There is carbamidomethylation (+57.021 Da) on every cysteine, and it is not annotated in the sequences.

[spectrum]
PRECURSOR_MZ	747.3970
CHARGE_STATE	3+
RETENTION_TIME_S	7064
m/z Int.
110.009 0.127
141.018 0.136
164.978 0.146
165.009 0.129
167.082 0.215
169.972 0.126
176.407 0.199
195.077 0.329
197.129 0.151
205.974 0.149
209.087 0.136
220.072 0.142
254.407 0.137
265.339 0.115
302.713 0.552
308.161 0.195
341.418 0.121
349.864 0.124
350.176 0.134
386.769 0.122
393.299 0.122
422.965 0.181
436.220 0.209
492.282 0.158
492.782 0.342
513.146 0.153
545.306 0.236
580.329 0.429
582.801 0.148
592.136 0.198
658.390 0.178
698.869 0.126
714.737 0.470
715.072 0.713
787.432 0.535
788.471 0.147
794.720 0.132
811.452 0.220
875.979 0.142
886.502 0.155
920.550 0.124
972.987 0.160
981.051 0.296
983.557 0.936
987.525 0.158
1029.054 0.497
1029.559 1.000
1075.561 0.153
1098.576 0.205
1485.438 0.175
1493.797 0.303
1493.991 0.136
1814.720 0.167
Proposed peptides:
  IS[Phospho]PIQKPQGLDPVEILQER (99%)
Theoretical neutral mass: 2239.1613 Da | Precursor error: +3.5 ppm | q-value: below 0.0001 | Protein match: SWI/SNF-related matrix-associated actin-dependent regulator of chromatin subfamily A member 2 (SMARCA2, P51531) | Residues whose order the peaks leave open: I1-Q5, P7-L10, L16-R19
Fragment ions: y4 545.306, y5 658.390, y6 787.432, y7 886.502, y8 983.557, y8++ 492.282, y9 1098.576, y13 1493.797, y14++ 811.452, b11-H3PO4++ 580.329, parent-H3PO4+++ 714.737, parent-H3PO4+++ isotope 715.072

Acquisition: Material from Homo sapiens was analysed. Postmortem brain regions affected in the limbic stage of Alzheimer's disease (Braak III-IV) were compared with control brains by global proteomics, acetylation stoichiometry and phosphoproteomics. The regions are total hippocampus, CA1, entorhinal cortex and perirhinal cortex. Only 7 runs are deposited here, all from Alzheimer's disease tissue, mostly phosphoproteome runs. Digestion enzyme: trypsin. Data were collected with HCD fragmentation on Q Exactive HF.